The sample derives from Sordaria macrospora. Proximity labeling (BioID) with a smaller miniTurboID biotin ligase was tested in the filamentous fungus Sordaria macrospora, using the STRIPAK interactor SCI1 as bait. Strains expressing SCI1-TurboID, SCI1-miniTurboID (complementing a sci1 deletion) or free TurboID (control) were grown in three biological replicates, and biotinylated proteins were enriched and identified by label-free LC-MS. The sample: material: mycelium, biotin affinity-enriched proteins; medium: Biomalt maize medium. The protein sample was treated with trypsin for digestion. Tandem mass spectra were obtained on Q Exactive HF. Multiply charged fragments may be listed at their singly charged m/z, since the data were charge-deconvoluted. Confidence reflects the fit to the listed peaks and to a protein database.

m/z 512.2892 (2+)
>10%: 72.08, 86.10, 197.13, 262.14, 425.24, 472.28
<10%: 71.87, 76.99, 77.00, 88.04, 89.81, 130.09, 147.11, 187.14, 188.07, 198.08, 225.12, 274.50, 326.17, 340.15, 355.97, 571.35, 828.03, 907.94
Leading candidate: (-17.03)-QLDLVPLDK
Confidence: firm
Modified residues: cyclisation to pyroglutamate on the N-terminus; Formula: C47H78N10O15; Calculated monoisotopic mass: 1022.5648 Da; Precursor mass error: -0.9 ppm; Source protein: Eukaryotic translation initiation factor 3 subunit B (PRT1, A0A8S9A3D2)
Marked peaks: y1 at 147.11, y2 at 262.14, y4 at 472.28, y5 at 571.35, b2 at 225.12, b3 at 340.15, y1-NH3 at 130.09, a2 at 197.13, int(DLVP) at 425.24, imm. V at 72.08, imm. L/I at 86.10, imm. D at 88.04